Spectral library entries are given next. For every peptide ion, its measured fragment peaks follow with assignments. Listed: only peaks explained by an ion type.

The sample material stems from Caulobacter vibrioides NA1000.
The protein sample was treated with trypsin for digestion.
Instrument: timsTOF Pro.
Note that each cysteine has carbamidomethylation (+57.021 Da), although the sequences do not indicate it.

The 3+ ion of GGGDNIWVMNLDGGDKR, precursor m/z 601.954
228.132[3] [int(NI)]
246.089[4] [int(MN)]
287.097[12] [b4]
303.212[23] [y2]
343.162[4] [int(DNI)]
372.184[3] [y7-NH3++]
383.132[5] [b5-H2O]
384.114[33] [b5-NH3]
401.141[7] [b5]
417.197[4] [int(WVM)]
474.204[5] [int(MNLD)]
486.228[15] [a6]
494.732[12] [y9-NH3++]
497.200[18] [b6-NH3]
513.283[5] [int(NIWV)]
514.224[12] [b6]
529.240[4] [int(DNIW)]
532.281[31] [y5]
629.303[4] [y6-H2O]
637.301[14] [y11-NH3++]
647.309[55] [y6]
743.373[3] [y7-NH3]
808.381[3] [y14-NH3++]
857.412[6] [y8-NH3]
874.436[39] [y8]
930.418[3] [b9]
988.450[5] [y9-NH3]
1005.477[72] [y9]
1104.543[48] [y10]
1273.596[23] [y11-NH3]
1290.623[100] [y11]
1403.708[13] [y12]
1632.780[8] [y14]
P(correct): 0.99

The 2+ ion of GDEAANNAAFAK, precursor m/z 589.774
257.126[5] [int(AAN)]
284.088[7] [b3-H2O]
302.098[26] [b3]
316.112[23] [int(DEA)]
365.220[23] [y3]
371.167[7] [int(AANN)]
373.134[16] [b4]
403.711[5] [y8++]
507.294[34] [y5]
621.335[30] [y6]
735.377[100] [y7]
789.396[9] [y8-NH3]
806.414[100] [y8]
877.454[33] [y9]
1006.493[11] [y10]
P(correct): 0.99